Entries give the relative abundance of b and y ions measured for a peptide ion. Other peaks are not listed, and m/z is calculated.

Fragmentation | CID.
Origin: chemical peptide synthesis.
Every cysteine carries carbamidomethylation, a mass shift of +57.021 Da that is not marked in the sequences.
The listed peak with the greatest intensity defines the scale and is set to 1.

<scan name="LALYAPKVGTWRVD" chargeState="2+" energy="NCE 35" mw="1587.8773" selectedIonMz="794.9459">
<masses>298.213 389.214 416.719 461.276 480.767 529.293 532.313 564.812 575.294 600.842 629.366 646.343 676.341 678.893 702.885 728.427 733.363 738.404 757.461 832.431 856.529 913.551 960.526 1014.598 1057.579 1128.616 1200.678 1291.679 1404.763</masses>
<heights>0.050 0.020 0.050 0.030 0.030 0.160 0.080 0.120 0.040 0.020 0.010 0.230 0.050 0.210 0.290 0.380 0.280 0.210 0.030 0.140 0.080 0.030 0.040 0.030 1.000 0.250 0.010 0.090 0.010</heights>
<assignment>"b3" "y3" "y7++" "b4" "y8++" "y9++" "b5" "y10++" "y4" "b11++" "b6" "y11++" "y5" "b12++" "y12++" "b13++" "y6" "y13++" "b7" "y7" "b8" "b9" "y8" "b10" "y9" "y10" "b11" "y11" "y12"</assignment>
</scan>

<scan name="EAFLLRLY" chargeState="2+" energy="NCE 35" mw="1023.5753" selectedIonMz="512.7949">
<masses>182.081 201.087 282.679 295.165 339.221 348.155 365.716 412.755 422.258 448.274 451.266 461.239 564.350 574.324 677.434 730.425 824.503 843.509</masses>
<heights>0.220 0.050 0.010 0.180 0.020 0.140 0.040 0.210 0.100 0.020 1.000 0.100 0.720 0.070 0.230 0.100 0.130 0.150</heights>
<assignment>"y1" "b2" "y4++" "y2" "y5++" "b3" "b6++" "y6++" "b7++" "y7++" "y3" "b4" "y4" "b5" "y5" "b6" "y6" "b7"</assignment>
</scan>

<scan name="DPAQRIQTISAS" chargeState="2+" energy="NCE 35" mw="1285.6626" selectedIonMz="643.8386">
<masses>264.119 284.124 377.203 412.183 455.741 478.251 512.283 537.799 555.799 568.284 586.325 591.317 606.309 681.368 719.393 809.426 875.495 910.474 1003.553 1023.558 1110.590</masses>
<heights>0.160 0.030 0.050 0.040 0.070 0.160 0.260 0.050 0.340 0.170 0.050 0.500 0.090 0.160 0.040 0.430 0.060 0.190 0.030 1.000 0.080</heights>
<assignment>"y3" "b3" "y4" "b4" "b8++" "y5" "b9++" "y10++" "b10++" "b5" "y11++" "b11++" "y6" "b6" "y7" "b7" "y8" "b8" "y9" "b9" "b10"</assignment>
</scan>

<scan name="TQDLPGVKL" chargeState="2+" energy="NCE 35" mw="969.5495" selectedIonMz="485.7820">
<masses>230.114 260.197 345.140 359.265 416.287 420.235 435.258 458.225 513.340 555.277 626.424 711.367 741.451 839.462 869.509</masses>
<heights>0.340 0.280 0.230 0.010 0.040 0.070 0.060 0.230 0.660 0.010 0.160 0.260 1.000 0.030 0.010</heights>
<assignment>"b2" "y2" "b3" "y3" "y4" "b8++" "y8++" "b4" "y5" "b5" "y6" "b7" "y7" "b8" "y8"</assignment>
</scan>

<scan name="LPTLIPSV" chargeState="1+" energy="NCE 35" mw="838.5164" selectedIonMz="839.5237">
<masses>302.171 312.192 415.255 425.276 538.360 635.413 722.445</masses>
<heights>0.040 0.120 0.030 0.470 1.000 0.030 0.030</heights>
<assignment>"y3" "b3" "y4" "b4" "b5" "b6" "b7"</assignment>
</scan>

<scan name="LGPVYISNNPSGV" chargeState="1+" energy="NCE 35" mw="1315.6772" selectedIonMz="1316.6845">
<masses>473.235 530.297 587.278 643.381 674.310 730.413 787.394 844.456 950.458 958.499 1055.552 1142.584 1146.579 1199.605 1203.600</masses>
<heights>0.138 0.207 0.069 0.414 0.586 0.207 0.552 0.172 0.759 1.000 0.172 0.310 0.759 0.414 0.069</heights>
<assignment>"y5" "b5" "y6" "b6" "y7" "b7" "y8" "b8" "y9" "b9" "b10" "b11" "y11" "b12" "y12"</assignment>
</scan>